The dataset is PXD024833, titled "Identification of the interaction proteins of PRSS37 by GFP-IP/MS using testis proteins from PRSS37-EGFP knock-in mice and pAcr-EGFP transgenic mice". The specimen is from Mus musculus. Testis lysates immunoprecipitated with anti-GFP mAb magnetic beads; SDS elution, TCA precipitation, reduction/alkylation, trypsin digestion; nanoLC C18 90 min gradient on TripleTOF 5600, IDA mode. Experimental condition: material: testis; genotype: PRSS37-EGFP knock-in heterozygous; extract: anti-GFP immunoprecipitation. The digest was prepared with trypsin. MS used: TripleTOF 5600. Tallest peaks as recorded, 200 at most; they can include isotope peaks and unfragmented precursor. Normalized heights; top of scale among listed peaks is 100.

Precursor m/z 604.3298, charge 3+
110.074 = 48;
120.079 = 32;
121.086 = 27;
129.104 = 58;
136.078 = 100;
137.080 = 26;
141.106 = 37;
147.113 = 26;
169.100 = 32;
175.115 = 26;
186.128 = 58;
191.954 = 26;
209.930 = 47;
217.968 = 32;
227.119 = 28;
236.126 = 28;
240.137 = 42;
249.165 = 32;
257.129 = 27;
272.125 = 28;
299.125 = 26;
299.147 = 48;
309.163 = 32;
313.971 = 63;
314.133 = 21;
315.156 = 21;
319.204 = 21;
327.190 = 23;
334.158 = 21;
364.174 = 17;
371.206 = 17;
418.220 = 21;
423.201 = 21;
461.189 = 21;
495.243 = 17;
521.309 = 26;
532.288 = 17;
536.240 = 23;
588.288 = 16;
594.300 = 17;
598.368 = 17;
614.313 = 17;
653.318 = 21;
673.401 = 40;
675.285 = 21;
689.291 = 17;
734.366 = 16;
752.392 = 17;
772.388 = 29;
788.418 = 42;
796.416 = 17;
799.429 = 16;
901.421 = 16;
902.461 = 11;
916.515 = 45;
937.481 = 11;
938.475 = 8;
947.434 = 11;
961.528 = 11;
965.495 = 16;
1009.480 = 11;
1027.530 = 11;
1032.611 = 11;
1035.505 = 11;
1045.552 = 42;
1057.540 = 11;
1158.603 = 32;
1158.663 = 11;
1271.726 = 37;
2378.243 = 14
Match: NVYYLLEKDKEIQR
Estimated probability: 99%
PTMs: none; Formula: C82H131N21O25; Calculated monoisotopic mass: 1809.9625 Da; Backbone bonds with an ion: 8 of 13; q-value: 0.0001; From protein: Centrosomal protein of 55 kDa (Cep55, Q8BT07); Residues: 73-86; Taxon: Mus musculus
Marked peaks: Imm-Y 136.078; Imm-Y isotope 137.080; y1 175.115; b5 653.318; y5 673.401; y6 788.418; y12^2+ 799.429; y7 916.515; y8-18 1027.530; y8 1045.552; y9 1158.663; y10 1271.726